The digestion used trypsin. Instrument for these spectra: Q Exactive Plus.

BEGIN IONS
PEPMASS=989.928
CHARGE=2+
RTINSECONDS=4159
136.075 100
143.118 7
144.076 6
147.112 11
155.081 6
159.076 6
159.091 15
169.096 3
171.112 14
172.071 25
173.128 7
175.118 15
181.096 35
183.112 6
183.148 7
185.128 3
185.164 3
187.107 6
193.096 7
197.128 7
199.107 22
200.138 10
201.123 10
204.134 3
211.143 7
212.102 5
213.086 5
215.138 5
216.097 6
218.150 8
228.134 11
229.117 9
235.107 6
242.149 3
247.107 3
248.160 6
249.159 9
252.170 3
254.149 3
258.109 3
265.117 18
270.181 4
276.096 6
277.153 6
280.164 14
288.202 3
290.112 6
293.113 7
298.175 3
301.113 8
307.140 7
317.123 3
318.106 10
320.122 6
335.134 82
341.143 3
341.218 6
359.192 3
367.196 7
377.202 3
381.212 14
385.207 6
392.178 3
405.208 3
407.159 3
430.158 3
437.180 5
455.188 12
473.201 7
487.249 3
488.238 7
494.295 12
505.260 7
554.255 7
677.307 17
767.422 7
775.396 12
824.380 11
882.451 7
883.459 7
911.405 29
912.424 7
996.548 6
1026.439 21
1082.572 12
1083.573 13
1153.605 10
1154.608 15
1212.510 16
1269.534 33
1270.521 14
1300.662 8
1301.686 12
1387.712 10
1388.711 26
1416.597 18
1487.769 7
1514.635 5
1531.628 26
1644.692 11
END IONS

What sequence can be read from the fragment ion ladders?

The neutral mass is 1977.841 Da for the 2+ precursor at m/z 989.928.

Reading the y ions from the C-terminus, with water plus a proton (19.018) as the start:
y1 147.112: +128.094 = K
y2 248.160: +101.048 = T
y3 377.202: +129.042 = E
y4 505.260: +128.058 = Q
y5 677.307: +172.047 = D(+57.02)
y6 824.380: +147.073 = F
y7 911.405: +87.025 = S
y8 1026.439: +115.034 = D
y9 1212.510: +186.071 = W
y10 1269.534: +57.024 = G
y11 1416.597: +147.063 = F
y12 1531.628: +115.031 = D
From the last y ion to the intact peptide (MH+): 447.22 = an open gap

b series, N-terminal residue first, counted from a proton (1.007):
b2 172.071: +171.064 = a gap, perhaps G + N
b3 335.134: +163.063 = Y

b 335.134 plus y 1531.628 differs from the neutral mass plus two protons by 113.09 = L/I

That gives [171.064 Da]YLDFGWDSFD(cam)QETK; these steps do not settle the rest. Any L could be I.

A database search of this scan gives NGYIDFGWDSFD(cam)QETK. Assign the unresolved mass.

NG accounts for the 171.064 gap (calc. 171.064).
The whole peptide comes to 1977.838 Da, against 1977.841 measured.

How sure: very likely, 90%
Interpreted peaks: 136.075: Y immonium, 335.134: b3+, 1269.534: y10+, 911.405: y7+, 1531.628: y12+, 172.071: b2+, 1026.439: y8+, 1416.597: y11+, 677.307: y5+, 1212.510: y9+, 159.091: W immonium, 824.380: y6+, 147.112: y1+, 318.106: b3-NH3+, 201.123: int. ID-CO, 249.159: int. YI-CO, 229.117: int. ID, 301.113: int. D(cam)Q, 307.140: a3+, 488.238: y4-NH3+, 505.260: y4+, 235.107: int. SF, 320.122: int. FD(cam), 144.076: a2+, 277.153: int. YI, 248.160: y2+, 359.192: y3-H2O+, 317.123: b3-H2O+, 377.202: y3+, 487.249: y4-H2O+, 392.178: int. YID, 430.158: int. D(cam)QE, 258.109: int. QE